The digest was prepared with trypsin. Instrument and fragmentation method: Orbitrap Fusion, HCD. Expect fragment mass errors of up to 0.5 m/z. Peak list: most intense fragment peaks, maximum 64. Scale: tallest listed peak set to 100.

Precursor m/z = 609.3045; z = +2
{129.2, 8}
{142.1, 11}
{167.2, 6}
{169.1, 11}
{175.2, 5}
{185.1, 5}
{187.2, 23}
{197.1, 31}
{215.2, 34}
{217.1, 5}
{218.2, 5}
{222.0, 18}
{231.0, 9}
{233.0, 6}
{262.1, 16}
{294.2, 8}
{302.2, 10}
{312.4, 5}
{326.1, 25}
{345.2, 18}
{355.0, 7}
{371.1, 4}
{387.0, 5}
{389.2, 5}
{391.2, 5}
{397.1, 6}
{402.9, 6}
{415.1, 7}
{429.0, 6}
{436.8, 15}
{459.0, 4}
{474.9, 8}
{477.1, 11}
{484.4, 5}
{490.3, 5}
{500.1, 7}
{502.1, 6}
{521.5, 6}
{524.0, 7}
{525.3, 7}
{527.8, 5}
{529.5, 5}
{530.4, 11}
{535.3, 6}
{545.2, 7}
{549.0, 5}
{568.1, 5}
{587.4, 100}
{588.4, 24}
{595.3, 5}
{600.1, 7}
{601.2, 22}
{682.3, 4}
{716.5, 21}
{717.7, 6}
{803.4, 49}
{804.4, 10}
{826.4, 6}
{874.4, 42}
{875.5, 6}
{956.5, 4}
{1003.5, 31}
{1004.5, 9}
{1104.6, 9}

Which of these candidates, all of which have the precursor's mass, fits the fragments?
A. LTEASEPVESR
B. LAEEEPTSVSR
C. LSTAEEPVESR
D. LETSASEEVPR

A = LTEASEPVESR.

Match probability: 99%
Peak assignments:
175.2  y1
262.1  y2
391.2  y3
490.3  y4
587.4  y5
294.2  y5²⁺
716.5  y6
803.4  y7
874.4  y8
1003.5  y9
1104.6  y10
215.2  b2
415.1  b4
956.5  b9
197.1  b2-H2O
326.1  b3-H2O
484.4  b5-H2O
187.2  a2
601.2  precursor-NH3²⁺
588.4  y5 isotope
804.4  y7 isotope
875.5  y8 isotope
1004.5  y9 isotope